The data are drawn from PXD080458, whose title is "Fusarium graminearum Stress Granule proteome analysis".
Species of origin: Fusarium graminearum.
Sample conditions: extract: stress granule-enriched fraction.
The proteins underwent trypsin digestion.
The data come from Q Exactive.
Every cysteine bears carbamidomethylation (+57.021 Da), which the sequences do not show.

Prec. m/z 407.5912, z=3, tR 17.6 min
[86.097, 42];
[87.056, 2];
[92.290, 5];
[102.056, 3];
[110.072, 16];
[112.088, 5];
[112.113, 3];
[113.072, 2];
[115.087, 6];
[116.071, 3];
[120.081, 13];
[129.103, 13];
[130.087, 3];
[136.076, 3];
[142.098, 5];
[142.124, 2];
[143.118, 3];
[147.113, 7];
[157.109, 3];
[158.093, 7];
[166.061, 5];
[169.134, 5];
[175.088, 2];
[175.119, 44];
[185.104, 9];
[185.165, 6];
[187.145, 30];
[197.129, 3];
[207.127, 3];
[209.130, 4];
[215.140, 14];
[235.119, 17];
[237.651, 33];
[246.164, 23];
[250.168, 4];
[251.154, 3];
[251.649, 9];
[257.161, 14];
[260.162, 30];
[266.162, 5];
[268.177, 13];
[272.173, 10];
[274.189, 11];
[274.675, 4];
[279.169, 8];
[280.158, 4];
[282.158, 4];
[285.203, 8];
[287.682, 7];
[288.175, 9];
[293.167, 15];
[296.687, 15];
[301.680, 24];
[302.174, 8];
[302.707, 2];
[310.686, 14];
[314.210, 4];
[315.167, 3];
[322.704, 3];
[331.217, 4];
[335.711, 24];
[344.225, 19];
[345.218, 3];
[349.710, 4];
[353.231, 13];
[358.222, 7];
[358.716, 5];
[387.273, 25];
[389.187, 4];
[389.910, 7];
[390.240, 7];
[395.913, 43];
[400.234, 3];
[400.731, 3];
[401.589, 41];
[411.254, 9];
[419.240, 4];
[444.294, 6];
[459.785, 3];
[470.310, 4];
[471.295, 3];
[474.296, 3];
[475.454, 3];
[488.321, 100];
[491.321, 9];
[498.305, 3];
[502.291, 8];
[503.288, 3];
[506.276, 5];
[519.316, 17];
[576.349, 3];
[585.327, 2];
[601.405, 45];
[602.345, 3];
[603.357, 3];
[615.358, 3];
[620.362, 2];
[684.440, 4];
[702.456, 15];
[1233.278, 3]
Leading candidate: KRPHTLTLVR, 99%
Modified residues: none
Elemental formula: C54H97N19O13
Monoisotopic mass: 1219.7513 Da
Matched intensity: 59%
Backbone bonds with an ion: 7 of 9
Neutral mass: 1219.752 Da
Order not fixed by the main ion series: K1-R2, P3-H4
What each peak is:
mz,ion
175.12,y1 +R
274.19,y2 +V
387.27,y3 +L
488.32,y4 +T
601.41,y5 +L
702.46,y6 +T
285.20,b2 +KR
519.32,b4 +PH
260.16,b4^2
620.36,b5 +T
310.69,b5^2
474.30,b8^2 +LTL
157.11,y1-18
158.09,y1-17
257.16,y2-17
470.31,y4-18
471.30,y4-17
684.44,y6-18
411.25,y7-18^2
459.79,y8-18^2
268.18,b2-17
502.29,b4-17
251.15,b4-18^2
251.65,b4-17^2
301.68,b5-18^2
302.17,b5-17^2
358.22,b6-18^2
358.72,b6-17^2
491.32,a4
401.59,precursor-18^3
187.15,internal TL-28
197.13,internal TL-18
215.14,internal TL
235.12,internal PH
314.21,internal TLV
86.10,imm L/I
110.07,imm H
112.09,imm R-17